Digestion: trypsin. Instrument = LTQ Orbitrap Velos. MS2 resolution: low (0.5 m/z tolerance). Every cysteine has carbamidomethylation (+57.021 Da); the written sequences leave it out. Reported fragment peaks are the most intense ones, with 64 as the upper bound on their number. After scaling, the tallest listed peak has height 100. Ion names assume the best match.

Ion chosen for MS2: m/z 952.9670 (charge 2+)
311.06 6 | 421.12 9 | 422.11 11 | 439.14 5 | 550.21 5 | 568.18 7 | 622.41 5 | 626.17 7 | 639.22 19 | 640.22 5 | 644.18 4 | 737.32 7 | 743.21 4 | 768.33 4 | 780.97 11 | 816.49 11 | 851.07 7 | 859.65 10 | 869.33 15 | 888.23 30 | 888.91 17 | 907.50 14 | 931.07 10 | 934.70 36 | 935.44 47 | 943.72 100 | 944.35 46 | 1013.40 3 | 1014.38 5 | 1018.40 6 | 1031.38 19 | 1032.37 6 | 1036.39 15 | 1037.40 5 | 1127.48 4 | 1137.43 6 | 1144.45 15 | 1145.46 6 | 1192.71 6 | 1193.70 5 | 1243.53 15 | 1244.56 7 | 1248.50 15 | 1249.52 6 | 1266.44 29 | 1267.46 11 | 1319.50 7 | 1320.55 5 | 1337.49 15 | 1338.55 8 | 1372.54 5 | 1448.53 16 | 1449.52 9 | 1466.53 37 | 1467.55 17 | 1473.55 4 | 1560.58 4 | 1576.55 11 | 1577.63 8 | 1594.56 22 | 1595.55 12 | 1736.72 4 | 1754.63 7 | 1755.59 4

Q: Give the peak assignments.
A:
311.06	y2
421.12	y3-H2O
422.11	y3-NH3
439.14	y3
550.21	y4-H2O
568.18	y4
622.41	y10(2+)
639.22	y5
640.22	y5 iso1
644.18	b7-H2O
737.32	y12(2+)
743.21	b8-H2O
768.33	y6
780.97	y13(2+)
816.49	y14(2+)
859.65	y15(2+)
869.33	y7
888.23	y16(2+)
943.72	p-H2O(2+)
1013.40	y8-H2O
1014.38	y8-NH3
1018.40	b10-H2O
1031.38	y8
1032.37	y8 iso1
1036.39	b10
1037.40	b10 iso1
1127.48	y9-NH3
1137.43	b11
1144.45	y9
1145.46	y9 iso1
1243.53	y10
1244.56	y10 iso1
1248.50	b12-H2O
1266.44	b12
1267.46	b12 iso1
1319.50	b13-H2O
1337.49	b13
1338.55	b13 iso1
1372.54	y11
1448.53	b14-H2O
1466.53	b14
1467.55	b14 iso1
1473.55	y12
1560.58	y13
1576.55	b15-H2O
1594.56	b15
1595.55	b15 iso1
1736.72	b16-H2O
1754.63	b16
1755.59	b16 iso1

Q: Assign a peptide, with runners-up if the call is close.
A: EGSASTEVLR[Label:13C(6)]TEAEQCK[Label:2H(4)]
Estimated probability: 0.99

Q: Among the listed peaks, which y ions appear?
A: y2, y3, y4, y5, y6, y7, y8, y9, y10, y11, y12, y13, y14, y15 and y16.

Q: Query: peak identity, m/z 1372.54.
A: The peak at m/z 1372.54 belongs to y11, i.e. the last 11 residues (EVLRTEAEQCK), charge 1+.

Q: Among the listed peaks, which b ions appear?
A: b10, b11, b12, b13, b14, b15 and b16.

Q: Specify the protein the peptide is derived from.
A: U5 small nuclear ribonucleoprotein 200 kDa helicase (SNRNP200, O75643), residues 754 to 770.